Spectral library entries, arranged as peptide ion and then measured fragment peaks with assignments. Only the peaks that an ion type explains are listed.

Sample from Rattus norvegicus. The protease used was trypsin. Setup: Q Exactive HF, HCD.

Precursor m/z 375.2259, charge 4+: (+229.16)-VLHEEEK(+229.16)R
102.056 30 imm. E
110.072 100 imm. H
112.087 9 imm. R-NH3
158.093 13 y1-NH3
175.119 49 y1
230.171 53 cleaved tag
266.692 12 y2++
290.194 7 b3++
301.245 10 a1
329.240 28 b1
352.859 5 y6+++
354.713 4 b4++
370.971 6 prec-NH3++++
395.736 12 y4++
442.323 42 b2
451.248 7 y5-H2O++
460.256 41 y5++
528.784 10 y6++
Match probability: 0.99

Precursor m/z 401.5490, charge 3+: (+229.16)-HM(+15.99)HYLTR
110.072 100 imm. H
112.087 4 imm. R-NH3
136.076 7 imm. Y
158.093 6 y1-NH3
175.119 31 y1
184.119 3 b1++
230.171 17 cleaved tag
339.235 3 a1
345.193 5 y5++
367.229 9 b1
389.256 6 y3
450.268 5 b2-CH4SO
486.269 4 a2
552.314 12 y4
Match probability: 0.98